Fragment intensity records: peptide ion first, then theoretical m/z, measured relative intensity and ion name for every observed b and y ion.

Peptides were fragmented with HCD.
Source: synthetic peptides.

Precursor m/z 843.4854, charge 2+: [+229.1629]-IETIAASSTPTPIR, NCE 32
175.119 58 y1
288.203 2 y2
343.254 100 b1
385.256 20 y3
472.297 94 b2
486.303 2 y4
573.345 70 b3
583.356 27 y5
684.404 13 y6
686.429 58 b4
757.466 54 b5
771.436 15 y7
828.503 52 b6
858.468 28 y8
915.535 22 b7
929.505 37 y9
1000.542 65 y10
1002.567 11 b8
1103.615 19 b9
1113.626 28 y11
1214.674 50 y12
1301.715 16 b11
1343.717 67 y13
1511.852 10 b13

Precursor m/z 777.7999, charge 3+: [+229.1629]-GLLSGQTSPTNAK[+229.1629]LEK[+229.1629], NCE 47
287.192 100 b1
376.276 39 y1
400.276 98 b2
488.334 2 y4^2
505.318 17 y2
513.360 44 b3
523.852 2 y5^2
600.392 28 b4
618.402 14 y3
657.413 16 b5
679.924 2 y8^2
723.440 1 y9^2
785.472 19 b6
886.520 7 b7
973.552 6 b8
975.660 3 y4
1046.697 1 y5
1160.740 1 y6
1171.652 1 b10
1285.695 1 b11

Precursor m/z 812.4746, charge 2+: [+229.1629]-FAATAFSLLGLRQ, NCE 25
147.076 6 y1
303.178 8 y2
377.239 57 b1
416.262 4 y3
448.276 42 b2
473.283 19 y4
519.313 35 b3
586.367 11 y5
620.361 25 b4
691.398 17 b5
699.451 4 y6
739.440 100 b12^2
786.483 17 y7
838.466 16 b6
925.498 6 b7
933.552 15 y8
1038.582 9 b8
1105.636 19 y10
1151.666 13 b9
1176.674 19 y11
1208.688 5 b10
1247.711 27 y12

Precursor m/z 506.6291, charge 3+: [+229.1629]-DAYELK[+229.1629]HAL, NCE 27
132.102 3 y1
203.139 11 y2
340.198 28 y3
345.197 3 b1
349.232 6 y4^2
405.774 11 y5^2
416.234 3 b2
579.298 5 b3
587.345 2 y8^2
589.845 100 b6^2
658.374 14 b7^2
697.456 3 y4
708.340 11 b4
821.424 2 b5

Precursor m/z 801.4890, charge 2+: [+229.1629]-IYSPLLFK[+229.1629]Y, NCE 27
343.254 88 b1
505.318 6 y6^2
506.318 49 b2
539.339 24 y2
593.350 75 b3
686.407 34 y3
710.952 88 b8^2
799.492 20 y4
803.486 19 b5
912.576 4 y5
916.570 30 b6
1009.628 90 y6
1063.639 17 b7
1096.660 56 y7
1259.724 100 y8

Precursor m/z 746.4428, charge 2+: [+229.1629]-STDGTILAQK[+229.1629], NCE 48
317.202 53 b1
376.276 53 y1
418.250 22 b2
504.334 25 y2
533.277 100 b3
575.371 31 y3
590.298 37 b4
688.456 15 y4
691.346 85 b5
801.540 3 y5
804.430 33 b6
917.514 14 b7
959.609 2 y7
988.551 3 b8
1116.610 2 b9

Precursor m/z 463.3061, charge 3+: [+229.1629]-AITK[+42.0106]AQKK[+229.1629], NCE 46
301.207 99 b1
376.276 100 y1
414.291 74 b2
504.371 39 y2
515.339 45 b3
632.429 13 y3
685.445 27 b4
703.466 20 y4
756.482 8 b5

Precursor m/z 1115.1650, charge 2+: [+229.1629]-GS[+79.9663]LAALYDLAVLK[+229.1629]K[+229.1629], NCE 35
287.192 26 b1
376.276 73 y1
454.190 36 b2
567.274 10 b3
622.921 7 y7^2
638.311 62 b4
704.452 5 y8^2
709.348 49 b5
733.534 71 y2
760.994 10 y9^2
796.513 10 y10^2
822.432 36 b6
832.032 8 y11^2
846.618 75 y3
888.574 13 y12^2
927.531 17 b13^2
945.686 43 y4
985.496 13 b7
1016.723 56 y5
1100.523 44 b8
1129.807 100 y6
1213.607 6 b9
1244.834 40 y7
1284.644 10 b10
1383.712 8 b11
1407.898 63 y8
1520.982 40 y9
1592.019 31 y10
1663.056 23 y11
1776.140 19 y12

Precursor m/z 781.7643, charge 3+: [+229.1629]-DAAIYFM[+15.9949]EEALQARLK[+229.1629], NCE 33
323.234 5 y3^2
345.197 100 b1
358.753 7 y4^2
376.276 59 y1
416.234 43 b2
422.782 5 y5^2
487.271 87 b3
489.360 36 y2
514.843 62 y7^2
579.364 25 y8^2
600.355 89 b4
643.885 13 y9^2
645.461 5 y3
763.419 93 b5
844.557 10 y5
910.487 33 b6
957.641 8 y6
1028.678 13 y7
1286.763 8 y9

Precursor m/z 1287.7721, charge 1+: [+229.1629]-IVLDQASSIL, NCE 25
343.254 24 b1
442.323 32 b2
555.407 31 b3
670.434 100 b4
798.492 47 b5
869.529 72 b6
956.561 50 b7
1043.593 60 b8
1156.677 99 b9

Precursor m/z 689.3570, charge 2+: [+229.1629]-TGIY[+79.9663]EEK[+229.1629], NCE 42
331.218 67 b1
376.276 100 y1
388.239 48 b2
501.323 53 b3
505.318 42 y2
634.361 34 y3
744.353 12 b4
873.396 14 b5
877.391 28 y4
990.475 9 y5
1002.438 14 b6
1047.496 26 y6

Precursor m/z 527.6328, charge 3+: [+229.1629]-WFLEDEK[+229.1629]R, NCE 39
175.119 36 y1
266.692 76 y2^2
331.213 100 y3^2
388.727 31 y4^2
416.250 25 b1
453.248 2 y5^2
509.790 6 y6^2
532.377 4 y2
563.318 36 b2
583.324 17 y7^2
661.419 3 y3
676.402 21 b3
703.890 14 b7^2
776.446 2 y4
805.445 9 b4
905.489 2 y5
920.472 19 b5
1018.573 2 y6
1049.514 5 b6
1165.641 3 y7